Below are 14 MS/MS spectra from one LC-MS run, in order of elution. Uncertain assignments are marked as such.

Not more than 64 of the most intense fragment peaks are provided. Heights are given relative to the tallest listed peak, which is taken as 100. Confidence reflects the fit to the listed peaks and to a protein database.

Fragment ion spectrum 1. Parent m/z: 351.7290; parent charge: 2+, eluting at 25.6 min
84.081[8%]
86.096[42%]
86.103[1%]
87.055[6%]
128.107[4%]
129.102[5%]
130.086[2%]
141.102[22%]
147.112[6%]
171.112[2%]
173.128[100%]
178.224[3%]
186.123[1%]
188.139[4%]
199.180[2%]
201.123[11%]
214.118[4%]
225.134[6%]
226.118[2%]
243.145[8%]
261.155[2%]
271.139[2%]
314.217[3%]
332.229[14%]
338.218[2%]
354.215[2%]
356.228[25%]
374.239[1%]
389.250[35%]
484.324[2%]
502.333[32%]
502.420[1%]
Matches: no confident match

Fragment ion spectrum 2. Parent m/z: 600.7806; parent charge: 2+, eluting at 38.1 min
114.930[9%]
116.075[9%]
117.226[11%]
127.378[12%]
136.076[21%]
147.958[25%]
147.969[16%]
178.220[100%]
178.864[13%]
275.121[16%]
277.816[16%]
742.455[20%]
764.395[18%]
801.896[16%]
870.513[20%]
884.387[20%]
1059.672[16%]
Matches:
  ASYDDPYK(+114.04)K, 50%
  ASYDDPYKK(+114.04), 10%
  other, 40%
Peaks accounted for, taking the likeliest candidate: 136.08 immonium Y, 764.40 y5

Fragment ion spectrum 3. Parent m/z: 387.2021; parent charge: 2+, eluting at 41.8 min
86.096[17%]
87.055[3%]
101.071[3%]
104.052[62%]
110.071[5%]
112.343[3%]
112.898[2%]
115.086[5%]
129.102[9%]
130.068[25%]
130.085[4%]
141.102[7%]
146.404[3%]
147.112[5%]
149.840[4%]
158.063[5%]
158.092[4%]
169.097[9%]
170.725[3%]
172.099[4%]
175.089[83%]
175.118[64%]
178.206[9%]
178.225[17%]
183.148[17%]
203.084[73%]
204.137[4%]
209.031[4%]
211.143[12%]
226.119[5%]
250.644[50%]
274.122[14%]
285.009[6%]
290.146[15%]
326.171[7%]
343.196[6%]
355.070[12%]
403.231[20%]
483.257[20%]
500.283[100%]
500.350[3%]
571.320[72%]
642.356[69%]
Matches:
  MAAPIDR, 95%
Formula: C32H56N10O10S; Monoisotopic mass: 772.3902 Da; Intensity explained: 83%; Residues whose order the peaks leave open: none
Peaks accounted for: 500.28 y4, 175.09 a2, 203.08 b2, 571.32 y5, 642.36 y6, 175.12 y1, 104.05 immonium M, 250.64 y4^2, 403.23 y3, 483.26 y4-NH3, 86.10 immonium L/I, 183.15 internal PI-CO, 290.15 y2, 274.12 b3, 211.14 internal PI, 169.10 internal AP, 326.17 internal PID, 141.10 internal AP-CO, 158.09 y1-NH3

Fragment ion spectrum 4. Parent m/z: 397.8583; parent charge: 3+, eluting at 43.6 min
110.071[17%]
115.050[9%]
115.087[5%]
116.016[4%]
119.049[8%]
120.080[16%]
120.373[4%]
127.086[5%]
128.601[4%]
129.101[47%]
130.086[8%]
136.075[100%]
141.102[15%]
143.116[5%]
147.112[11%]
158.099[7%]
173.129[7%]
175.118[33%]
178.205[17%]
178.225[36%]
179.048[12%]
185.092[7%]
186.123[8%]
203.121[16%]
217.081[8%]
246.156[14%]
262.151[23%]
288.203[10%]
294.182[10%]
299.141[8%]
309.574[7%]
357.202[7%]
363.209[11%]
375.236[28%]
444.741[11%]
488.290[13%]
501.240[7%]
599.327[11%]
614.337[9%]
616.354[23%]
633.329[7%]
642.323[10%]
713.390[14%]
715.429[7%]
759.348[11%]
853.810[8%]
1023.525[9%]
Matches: no reliable match

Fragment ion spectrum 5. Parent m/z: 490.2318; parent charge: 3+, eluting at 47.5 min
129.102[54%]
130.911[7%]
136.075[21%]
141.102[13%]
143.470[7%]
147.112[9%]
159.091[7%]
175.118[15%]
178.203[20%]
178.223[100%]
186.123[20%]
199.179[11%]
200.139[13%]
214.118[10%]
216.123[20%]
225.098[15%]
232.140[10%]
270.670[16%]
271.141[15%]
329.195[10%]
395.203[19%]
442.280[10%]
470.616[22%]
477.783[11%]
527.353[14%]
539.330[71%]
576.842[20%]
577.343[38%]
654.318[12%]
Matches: unassigned

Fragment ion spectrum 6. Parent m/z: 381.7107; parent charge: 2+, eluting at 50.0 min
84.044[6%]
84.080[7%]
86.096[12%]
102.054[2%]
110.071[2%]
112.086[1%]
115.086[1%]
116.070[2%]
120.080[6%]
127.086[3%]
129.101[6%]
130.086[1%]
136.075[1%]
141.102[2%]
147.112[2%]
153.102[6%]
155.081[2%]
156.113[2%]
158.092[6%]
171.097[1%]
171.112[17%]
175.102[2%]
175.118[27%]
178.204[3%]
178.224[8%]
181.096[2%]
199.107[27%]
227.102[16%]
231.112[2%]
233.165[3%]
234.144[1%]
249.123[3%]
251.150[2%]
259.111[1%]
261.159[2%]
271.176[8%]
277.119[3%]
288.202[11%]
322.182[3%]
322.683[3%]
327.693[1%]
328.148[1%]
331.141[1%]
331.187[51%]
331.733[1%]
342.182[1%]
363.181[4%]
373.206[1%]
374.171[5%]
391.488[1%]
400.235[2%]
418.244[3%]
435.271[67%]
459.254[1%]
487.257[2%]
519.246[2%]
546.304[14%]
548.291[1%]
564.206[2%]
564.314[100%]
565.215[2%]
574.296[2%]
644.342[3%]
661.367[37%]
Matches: unidentified

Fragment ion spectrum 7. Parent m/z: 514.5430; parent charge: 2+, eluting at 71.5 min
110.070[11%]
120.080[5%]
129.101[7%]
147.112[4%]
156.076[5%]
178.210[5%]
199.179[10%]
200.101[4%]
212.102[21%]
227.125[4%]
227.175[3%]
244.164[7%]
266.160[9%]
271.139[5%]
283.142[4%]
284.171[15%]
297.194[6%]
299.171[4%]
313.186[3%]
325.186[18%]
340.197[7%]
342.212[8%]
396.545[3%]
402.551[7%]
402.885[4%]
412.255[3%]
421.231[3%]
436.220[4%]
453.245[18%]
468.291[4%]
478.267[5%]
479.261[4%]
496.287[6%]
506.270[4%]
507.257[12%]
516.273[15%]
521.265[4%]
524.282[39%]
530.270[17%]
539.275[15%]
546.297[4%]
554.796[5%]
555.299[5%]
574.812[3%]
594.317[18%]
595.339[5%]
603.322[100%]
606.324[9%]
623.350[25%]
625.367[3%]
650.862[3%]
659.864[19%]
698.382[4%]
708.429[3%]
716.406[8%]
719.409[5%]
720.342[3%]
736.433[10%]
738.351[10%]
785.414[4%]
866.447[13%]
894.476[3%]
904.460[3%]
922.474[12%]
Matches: unknown

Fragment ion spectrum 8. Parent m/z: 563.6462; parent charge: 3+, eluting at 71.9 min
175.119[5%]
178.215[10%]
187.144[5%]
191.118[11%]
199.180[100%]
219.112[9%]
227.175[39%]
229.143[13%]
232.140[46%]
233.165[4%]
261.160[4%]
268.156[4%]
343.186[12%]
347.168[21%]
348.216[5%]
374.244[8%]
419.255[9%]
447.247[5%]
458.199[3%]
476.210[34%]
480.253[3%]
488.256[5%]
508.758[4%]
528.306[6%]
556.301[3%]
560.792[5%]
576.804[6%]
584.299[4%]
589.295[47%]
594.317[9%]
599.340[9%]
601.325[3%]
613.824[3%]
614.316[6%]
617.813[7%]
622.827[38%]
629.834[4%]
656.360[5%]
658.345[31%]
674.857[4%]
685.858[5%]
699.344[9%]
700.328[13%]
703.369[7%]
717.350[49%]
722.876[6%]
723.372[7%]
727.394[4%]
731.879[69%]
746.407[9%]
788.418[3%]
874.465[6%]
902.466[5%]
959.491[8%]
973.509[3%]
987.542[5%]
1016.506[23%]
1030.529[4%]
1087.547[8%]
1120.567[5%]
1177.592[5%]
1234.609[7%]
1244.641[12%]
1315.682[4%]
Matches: unidentified

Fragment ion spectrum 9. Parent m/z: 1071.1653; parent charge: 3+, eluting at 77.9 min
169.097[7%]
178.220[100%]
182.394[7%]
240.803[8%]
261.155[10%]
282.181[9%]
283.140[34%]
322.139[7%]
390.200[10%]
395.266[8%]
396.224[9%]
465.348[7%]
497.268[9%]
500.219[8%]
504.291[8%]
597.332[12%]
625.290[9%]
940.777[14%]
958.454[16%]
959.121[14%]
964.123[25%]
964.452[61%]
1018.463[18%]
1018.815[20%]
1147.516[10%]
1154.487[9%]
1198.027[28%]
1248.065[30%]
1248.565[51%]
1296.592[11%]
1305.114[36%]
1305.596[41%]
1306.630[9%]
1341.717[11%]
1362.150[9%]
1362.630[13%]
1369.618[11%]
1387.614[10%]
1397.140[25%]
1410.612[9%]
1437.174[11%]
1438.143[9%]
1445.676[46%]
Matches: no peptide assigned

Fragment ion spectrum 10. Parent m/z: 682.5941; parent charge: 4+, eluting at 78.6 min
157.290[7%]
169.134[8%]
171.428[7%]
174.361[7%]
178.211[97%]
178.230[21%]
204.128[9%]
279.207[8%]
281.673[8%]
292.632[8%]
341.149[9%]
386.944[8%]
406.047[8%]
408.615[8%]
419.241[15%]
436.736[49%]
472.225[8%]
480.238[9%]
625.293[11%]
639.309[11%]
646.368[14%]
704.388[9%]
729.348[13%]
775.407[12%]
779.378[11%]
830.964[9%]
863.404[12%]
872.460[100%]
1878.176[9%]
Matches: no peptide assigned

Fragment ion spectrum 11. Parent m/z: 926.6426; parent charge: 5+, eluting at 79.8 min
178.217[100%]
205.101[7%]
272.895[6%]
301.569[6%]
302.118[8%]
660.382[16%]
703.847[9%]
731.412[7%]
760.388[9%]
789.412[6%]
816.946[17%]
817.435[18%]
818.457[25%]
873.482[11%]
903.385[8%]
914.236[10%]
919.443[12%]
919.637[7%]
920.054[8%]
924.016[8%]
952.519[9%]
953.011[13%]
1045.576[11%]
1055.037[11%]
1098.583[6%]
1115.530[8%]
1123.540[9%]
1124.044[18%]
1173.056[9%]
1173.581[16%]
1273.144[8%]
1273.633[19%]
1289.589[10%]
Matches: unidentified

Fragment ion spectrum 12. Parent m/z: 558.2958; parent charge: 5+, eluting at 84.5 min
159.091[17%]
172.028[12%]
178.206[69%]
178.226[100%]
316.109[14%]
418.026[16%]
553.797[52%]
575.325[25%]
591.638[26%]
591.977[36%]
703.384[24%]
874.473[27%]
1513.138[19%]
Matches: not identified

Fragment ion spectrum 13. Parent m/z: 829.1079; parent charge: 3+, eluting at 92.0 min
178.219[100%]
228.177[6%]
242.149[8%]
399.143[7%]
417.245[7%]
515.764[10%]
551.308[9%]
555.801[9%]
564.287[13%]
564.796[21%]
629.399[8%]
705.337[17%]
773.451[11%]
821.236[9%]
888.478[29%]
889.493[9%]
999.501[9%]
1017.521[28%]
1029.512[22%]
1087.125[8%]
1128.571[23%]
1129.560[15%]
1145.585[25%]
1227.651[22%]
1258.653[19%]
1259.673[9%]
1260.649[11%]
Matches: none found

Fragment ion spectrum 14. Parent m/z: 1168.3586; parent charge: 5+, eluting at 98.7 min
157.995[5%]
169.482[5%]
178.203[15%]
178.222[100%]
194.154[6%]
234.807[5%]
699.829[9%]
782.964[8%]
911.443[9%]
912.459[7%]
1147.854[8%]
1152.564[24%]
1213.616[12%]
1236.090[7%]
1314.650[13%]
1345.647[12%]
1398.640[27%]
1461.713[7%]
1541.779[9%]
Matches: no peptide assigned

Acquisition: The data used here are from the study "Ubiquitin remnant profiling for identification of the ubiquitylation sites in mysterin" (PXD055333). The specimen is from Homo sapiens. Recorded for this sample: strain: HEK293T; material: cells; genotype: mysterin RZ finger mutant (H4509A) overexpression; extract: K-ε-GG ubiquitin remnant peptide enrichment. Cleavage enzyme: trypsin. MS/MS on Orbitrap Fusion Lumos, fragmentation by HCD.